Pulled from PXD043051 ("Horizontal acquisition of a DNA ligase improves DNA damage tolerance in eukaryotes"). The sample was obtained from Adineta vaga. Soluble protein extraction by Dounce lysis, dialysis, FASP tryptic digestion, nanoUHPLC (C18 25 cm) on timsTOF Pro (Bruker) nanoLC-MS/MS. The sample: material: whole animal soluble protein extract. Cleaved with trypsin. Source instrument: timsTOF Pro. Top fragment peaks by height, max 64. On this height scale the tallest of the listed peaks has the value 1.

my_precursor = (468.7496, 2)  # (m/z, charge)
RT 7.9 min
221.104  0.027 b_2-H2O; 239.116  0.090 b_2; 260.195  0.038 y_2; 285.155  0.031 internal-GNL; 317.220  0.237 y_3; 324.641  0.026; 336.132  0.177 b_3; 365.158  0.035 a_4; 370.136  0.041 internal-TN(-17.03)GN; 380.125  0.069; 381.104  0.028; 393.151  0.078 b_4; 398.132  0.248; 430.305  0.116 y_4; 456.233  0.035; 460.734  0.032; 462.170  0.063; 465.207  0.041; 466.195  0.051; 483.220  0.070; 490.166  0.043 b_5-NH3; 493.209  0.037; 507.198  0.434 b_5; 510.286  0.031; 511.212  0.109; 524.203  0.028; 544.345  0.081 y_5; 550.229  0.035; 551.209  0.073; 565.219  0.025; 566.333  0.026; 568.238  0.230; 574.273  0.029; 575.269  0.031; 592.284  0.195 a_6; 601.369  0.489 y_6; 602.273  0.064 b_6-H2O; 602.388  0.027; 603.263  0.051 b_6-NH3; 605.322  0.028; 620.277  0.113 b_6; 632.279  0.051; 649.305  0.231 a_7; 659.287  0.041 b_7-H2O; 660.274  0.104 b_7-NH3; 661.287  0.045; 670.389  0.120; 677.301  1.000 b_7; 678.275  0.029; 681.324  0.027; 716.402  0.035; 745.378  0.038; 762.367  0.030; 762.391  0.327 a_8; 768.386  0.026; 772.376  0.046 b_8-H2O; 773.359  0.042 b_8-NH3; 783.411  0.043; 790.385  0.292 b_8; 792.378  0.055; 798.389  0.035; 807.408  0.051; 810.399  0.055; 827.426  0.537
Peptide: HTN(-17.03)GNLGLK
Conf.: 90%
Other contenders: -
Calculated monoisotopic mass: 935.4825 Da; Error: +2.3 ppm; Bond coverage: 7 of 8; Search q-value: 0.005; Neutral mass: 935.485 Da; Order not shown by the fragments: H1-T2